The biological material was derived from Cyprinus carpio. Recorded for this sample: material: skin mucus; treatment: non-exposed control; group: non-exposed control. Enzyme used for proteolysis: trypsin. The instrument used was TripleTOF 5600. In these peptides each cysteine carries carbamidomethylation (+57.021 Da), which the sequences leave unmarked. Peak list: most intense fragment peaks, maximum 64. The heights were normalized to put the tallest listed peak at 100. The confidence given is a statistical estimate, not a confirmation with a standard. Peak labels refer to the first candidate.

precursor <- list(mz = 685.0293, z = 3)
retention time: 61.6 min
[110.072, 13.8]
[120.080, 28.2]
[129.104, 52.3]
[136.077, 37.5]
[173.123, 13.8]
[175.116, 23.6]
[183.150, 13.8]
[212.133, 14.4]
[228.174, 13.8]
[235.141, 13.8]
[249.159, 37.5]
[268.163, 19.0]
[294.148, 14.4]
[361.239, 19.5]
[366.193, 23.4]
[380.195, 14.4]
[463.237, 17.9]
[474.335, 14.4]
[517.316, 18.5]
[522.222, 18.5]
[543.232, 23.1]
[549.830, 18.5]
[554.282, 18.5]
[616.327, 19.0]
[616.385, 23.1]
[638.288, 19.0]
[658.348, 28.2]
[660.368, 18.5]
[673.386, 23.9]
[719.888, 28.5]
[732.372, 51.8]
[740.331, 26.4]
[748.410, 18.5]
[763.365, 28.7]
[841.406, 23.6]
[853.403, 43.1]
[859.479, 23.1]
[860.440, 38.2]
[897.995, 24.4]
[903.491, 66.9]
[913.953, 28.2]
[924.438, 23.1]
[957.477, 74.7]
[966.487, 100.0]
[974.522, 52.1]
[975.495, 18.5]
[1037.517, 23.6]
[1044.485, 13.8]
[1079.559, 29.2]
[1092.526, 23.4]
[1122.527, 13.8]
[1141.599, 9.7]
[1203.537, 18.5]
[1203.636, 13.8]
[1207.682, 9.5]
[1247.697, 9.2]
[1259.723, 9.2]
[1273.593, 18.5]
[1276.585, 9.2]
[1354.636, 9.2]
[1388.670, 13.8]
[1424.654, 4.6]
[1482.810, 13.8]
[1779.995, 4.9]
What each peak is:
361.239,y3
474.335,y4
903.491,y8
974.522,y9
1388.670,y13
763.365,y14(2+)
913.953,y17(2+)
966.487,b9
1079.559,b10
957.477,y9-NH3
1141.599,y11-NH3
110.072,Imm-H
Leading candidate: LLSLTHDDALAGNEELTIK
Conf.: 0.90
Other possibilities: none
Theoretical neutral mass: 2052.0739 Da
Error: -3.8 ppm
Bond coverage: 8 of 18
Observed mass: 2052.066 Da
Residues the ladder does not order: S3-T5, D7-A9, G12-E15, T17-K19